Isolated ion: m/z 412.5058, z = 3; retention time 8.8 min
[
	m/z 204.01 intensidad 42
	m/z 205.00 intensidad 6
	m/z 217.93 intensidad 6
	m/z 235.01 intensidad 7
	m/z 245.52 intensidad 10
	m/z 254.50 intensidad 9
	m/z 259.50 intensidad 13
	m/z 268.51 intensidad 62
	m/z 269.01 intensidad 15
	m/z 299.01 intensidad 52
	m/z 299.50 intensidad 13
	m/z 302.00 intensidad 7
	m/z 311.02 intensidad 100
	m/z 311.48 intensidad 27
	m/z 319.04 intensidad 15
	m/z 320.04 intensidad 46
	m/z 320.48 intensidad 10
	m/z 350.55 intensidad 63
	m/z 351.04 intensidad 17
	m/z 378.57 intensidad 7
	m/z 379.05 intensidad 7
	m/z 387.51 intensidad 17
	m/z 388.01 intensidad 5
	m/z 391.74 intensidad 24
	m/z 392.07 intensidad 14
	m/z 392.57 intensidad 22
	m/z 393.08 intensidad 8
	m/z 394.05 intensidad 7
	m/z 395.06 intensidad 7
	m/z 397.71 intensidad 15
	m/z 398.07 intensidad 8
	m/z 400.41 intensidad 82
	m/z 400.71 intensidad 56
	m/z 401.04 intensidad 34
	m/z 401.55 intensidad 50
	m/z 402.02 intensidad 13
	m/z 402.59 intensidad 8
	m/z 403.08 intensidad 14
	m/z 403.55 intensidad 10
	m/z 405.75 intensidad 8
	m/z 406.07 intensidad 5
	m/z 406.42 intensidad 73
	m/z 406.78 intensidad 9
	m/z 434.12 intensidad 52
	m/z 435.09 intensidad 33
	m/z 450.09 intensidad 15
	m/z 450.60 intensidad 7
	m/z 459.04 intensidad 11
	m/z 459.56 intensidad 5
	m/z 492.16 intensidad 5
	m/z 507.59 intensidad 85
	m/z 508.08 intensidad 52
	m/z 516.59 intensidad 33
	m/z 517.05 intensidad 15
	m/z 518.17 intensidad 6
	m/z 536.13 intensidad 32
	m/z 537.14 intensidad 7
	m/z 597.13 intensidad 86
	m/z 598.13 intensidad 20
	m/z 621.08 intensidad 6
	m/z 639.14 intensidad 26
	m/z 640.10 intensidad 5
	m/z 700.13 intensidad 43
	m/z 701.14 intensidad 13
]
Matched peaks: 204.01 = y2 +GK | 319.04 = y3 +D | 434.12 = y4 +D | 597.13 = y5 +Y | 299.01 = y5++ | 700.13 = y6 +C | 350.55 = y6++ | 401.04 = y7++ +T | 235.01 = b2 +PH | 536.13 = b5 +EAT | 268.51 = b5++ | 639.14 = b6 +C | 320.04 = b6++ | 459.04 = b8++ +YD | 516.59 = b9++ +D | 302.00 = y3-NH3 | 259.50 = b5-H2O++ | 450.09 = b8-H2O++ | 406.42 = p-H2O+++ | 537.14 = b5 M+1 | 598.13 = y5 M+1 | 640.10 = b6 M+1 | 701.14 = y6 M+1
Top hit: PHEATCYDDGK (99%)
Modifications: none | Chemical formula: C51H74N14O20S | Calculated mass: 1234.4925 Da | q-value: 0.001 | From protein: Fibronectin (FN1, P02751) | Residues: 2381-2391 | Species: Homo sapiens

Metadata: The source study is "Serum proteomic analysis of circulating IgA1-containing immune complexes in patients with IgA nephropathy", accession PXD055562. The biological material was derived from Homo sapiens. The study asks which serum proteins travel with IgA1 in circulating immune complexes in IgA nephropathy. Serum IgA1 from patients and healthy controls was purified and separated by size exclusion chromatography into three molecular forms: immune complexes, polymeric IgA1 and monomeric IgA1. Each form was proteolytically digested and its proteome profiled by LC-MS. For digestion, trypsin was used. Instrument: LTQ Orbitrap Velos (fragmentation by CID). Fragment tolerance: 0.5 m/z.